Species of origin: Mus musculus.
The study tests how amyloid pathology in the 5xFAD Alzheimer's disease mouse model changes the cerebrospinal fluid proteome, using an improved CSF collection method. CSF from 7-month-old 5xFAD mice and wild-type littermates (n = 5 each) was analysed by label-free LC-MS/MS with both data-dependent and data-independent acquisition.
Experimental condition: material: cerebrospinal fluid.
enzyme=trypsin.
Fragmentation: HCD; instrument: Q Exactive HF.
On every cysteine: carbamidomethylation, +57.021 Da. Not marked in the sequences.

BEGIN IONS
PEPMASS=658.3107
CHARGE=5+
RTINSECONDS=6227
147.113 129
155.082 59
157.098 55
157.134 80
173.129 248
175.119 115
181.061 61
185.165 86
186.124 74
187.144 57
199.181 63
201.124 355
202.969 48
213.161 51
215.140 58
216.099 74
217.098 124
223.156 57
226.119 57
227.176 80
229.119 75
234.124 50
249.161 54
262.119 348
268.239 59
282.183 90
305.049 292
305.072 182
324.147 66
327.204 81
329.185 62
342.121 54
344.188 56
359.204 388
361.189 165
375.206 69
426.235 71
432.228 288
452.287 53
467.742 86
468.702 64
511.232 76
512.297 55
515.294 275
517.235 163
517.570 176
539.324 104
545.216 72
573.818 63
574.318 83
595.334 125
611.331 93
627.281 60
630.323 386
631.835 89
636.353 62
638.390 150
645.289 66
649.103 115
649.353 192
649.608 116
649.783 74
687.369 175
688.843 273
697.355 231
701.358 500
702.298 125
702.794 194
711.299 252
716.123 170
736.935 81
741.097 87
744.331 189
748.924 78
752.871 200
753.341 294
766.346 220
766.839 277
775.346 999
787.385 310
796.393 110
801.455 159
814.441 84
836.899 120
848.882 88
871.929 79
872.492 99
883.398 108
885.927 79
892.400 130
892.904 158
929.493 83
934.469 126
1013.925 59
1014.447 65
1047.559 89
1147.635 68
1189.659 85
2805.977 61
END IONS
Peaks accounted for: -
Suggested sequence: no peptide assigned